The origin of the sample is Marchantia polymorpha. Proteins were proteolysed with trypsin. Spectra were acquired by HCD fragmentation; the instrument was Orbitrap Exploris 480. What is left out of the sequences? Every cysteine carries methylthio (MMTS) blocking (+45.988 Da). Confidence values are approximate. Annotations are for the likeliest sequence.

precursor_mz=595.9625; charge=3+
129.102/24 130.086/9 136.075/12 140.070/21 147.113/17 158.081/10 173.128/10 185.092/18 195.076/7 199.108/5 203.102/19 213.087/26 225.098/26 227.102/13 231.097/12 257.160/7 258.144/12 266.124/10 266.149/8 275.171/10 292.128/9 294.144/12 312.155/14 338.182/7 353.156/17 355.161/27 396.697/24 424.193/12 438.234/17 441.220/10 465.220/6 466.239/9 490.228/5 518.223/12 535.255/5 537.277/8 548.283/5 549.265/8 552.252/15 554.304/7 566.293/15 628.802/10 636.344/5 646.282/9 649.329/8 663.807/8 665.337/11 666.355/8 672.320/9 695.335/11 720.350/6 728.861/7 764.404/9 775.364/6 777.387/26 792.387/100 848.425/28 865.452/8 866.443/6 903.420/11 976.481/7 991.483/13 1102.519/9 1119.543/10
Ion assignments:
129.102  y1-H2O
130.086  y1-NH3
136.075  Y immonium
147.113  y1
199.108  internal-PE-CO
203.102  a2
213.087  b2-H2O
225.098  internal-SH
227.102  internal-PE
231.097  b2
257.160  y2-H2O
258.144  y2-NH3
266.124  internal-HQ
275.171  y2
292.128  internal-QY
312.155  b3-H2O
338.182  internal-LSH
353.156  internal-SHQ
355.161  internal-QPE
396.697  y6++
424.193  internal-SHQA
438.234  y3
465.220  internal-HQAQ
466.239  internal-LSHQ
518.223  internal-PEQY
537.277  b10-H2O++
548.283  y4-H2O
549.265  y4-NH3
566.293  y4
628.802  y10++
646.282  internal-PEQYQ
649.329  b6-H2O
663.807  y11-NH3++
672.320  y11++
695.335  y5
720.350  y12-NH3++
728.861  y12++
775.364  y6-NH3
777.387  b7-H2O
792.387  y6
848.425  b8-H2O
866.443  b8
903.420  y7-NH3
976.481  b9-H2O
991.483  y8
1102.519  y9-NH3
1119.543  y9
Leading candidate: ETVLSHQAQPEQYQK [confident, 99%]
Molecular formula: C77H120N22O27; Mass error: -2.0 ppm; Bonds covered: 13 of 14; From protein: LysM domain-containing protein (AXG93_4448s1050, A0A176VD03); Protein positions: 871-885; Organism: Marchantia polymorpha; Specificity: one end was not made by the enzyme; Stretches of unproven order: E1-T2